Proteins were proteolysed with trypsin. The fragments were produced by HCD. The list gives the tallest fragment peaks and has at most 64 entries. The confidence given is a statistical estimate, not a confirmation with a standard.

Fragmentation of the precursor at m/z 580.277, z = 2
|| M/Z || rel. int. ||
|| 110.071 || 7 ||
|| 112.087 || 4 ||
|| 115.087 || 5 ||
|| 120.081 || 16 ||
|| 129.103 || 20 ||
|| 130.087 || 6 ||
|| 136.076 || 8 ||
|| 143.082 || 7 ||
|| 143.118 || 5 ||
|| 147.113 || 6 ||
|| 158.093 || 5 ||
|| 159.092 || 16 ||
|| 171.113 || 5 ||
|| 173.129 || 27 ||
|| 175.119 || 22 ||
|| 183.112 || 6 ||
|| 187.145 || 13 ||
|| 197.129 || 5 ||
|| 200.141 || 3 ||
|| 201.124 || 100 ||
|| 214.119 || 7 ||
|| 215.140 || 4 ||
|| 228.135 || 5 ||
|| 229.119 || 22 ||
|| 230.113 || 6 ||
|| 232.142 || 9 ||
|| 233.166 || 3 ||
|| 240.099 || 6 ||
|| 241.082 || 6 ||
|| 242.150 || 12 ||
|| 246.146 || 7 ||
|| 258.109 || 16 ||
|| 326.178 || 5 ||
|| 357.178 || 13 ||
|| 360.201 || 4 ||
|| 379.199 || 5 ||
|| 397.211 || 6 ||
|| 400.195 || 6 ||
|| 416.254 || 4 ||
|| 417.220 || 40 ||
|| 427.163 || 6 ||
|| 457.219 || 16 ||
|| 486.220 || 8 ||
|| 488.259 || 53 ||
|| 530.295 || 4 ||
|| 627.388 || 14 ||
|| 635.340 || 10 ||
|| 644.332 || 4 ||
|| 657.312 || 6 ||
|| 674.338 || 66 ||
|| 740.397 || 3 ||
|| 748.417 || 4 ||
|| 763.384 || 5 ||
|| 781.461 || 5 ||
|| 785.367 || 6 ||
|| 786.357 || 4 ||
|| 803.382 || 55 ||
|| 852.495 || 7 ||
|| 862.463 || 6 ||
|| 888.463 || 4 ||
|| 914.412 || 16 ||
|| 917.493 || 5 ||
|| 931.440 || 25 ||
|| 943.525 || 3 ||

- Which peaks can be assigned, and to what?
  - 175.119: y1
- 232.142: y2
- 360.201: y3
- 417.220: y4
- 488.259: y5
- 674.338: y6
- 803.382: y7
- 931.440: y8
- 229.119: b2
- 357.178: b3
- 486.220: b4
- 158.093: y1-NH3
- 400.195: y4-NH3
- 657.312: y6-NH3
- 785.367: y7-H2O
- 786.357: y7-NH3
- 914.412: y8-NH3
- 457.219: y8-H2O^2
- 201.124: a2
- 230.113: internal QE-CO
- 240.099: internal QE-H2O
- 242.150: internal LQ
- 258.109: internal QE
- 112.087: R-NH3 immonium
- 159.092: W immonium

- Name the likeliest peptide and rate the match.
  1. DLQEWAGQGR (0.99)

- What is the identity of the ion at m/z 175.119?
  Ion: y1. m/z: 175.119. Corresponds to the last residue (R), charge 1+.